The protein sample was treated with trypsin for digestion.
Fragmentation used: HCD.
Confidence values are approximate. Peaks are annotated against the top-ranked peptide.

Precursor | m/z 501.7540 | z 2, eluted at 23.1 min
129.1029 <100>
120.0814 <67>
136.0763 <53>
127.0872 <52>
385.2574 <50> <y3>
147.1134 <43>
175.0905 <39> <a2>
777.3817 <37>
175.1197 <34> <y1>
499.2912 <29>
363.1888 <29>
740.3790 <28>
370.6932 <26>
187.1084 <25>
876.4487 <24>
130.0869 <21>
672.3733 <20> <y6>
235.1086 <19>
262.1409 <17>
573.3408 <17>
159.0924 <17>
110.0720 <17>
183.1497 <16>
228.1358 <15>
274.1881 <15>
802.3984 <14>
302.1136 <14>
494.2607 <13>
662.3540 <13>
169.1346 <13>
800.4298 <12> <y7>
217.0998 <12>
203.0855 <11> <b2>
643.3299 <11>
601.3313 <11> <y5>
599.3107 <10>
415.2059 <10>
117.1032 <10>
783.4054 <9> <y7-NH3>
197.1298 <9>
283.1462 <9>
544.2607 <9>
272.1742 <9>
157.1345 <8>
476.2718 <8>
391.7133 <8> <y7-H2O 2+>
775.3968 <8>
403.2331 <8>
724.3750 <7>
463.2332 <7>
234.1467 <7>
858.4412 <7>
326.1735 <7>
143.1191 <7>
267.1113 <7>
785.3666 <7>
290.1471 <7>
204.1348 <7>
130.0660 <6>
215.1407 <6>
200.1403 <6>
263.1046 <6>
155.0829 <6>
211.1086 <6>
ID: AMQATDPLR (prob. 0.99)
PTMs: none
Precursor mass error: -3.0 ppm
Matched intensity: 17%
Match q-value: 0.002